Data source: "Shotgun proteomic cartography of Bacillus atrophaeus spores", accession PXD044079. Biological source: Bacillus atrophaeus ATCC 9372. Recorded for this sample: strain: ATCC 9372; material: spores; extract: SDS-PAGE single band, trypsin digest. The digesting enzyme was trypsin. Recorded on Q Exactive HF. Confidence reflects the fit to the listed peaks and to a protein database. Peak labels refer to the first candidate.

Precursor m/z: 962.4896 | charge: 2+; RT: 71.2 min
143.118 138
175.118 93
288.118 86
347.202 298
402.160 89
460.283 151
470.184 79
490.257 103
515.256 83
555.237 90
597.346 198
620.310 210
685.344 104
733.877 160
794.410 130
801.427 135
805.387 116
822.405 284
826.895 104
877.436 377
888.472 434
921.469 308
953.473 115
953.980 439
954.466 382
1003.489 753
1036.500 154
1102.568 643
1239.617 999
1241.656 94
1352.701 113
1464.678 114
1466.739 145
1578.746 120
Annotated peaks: [(175.118, "y1 +R"), (347.202, "y3 +TA"), (460.283, "y4 +I"), (597.346, "y5 +H"), (801.427, "y7 +GF"), (888.472, "y8 +S"), (1003.489, "y9 +D"), (1102.568, "y10 +V"), (1239.617, "y11 +H"), (620.310, "y11^2"), (1352.701, "y12 +L"), (1466.739, "y13 +N"), (733.877, "y13^2"), (826.895, "y15^2 +GE"), (877.436, "y16^2 +T"), (685.344, "b7"), (822.405, "b8 +H"), (921.469, "b9 +V"), (1036.500, "b10 +D"), (1464.678, "b14"), (1578.746, "y14-NH3"), (555.237, "b6-NH3"), (805.387, "b8-NH3"), (143.118, "a2"), (794.410, "a8"), (953.473, "precursor-H2O^2"), (953.980, "precursor-NH3^2"), (288.118, "int. TGE"), (402.160, "int. TGEN")]
Assignment: GITGENLHVDSGFHITAR - 0.99
Mods: none | Error: +2.5 ppm | Share of listed intensity explained: 91% | Bonds covered: 13 of 17 | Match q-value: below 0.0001 | Source protein: Enoyl-[acyl-carrier-protein] reductase [NADH] (BATR1942_03505, A0ABN3Z797) | Species: Bacillus atrophaeus | Order not fixed by the main ion series: G1-I2, G4-E5, G12-F13, T16-A17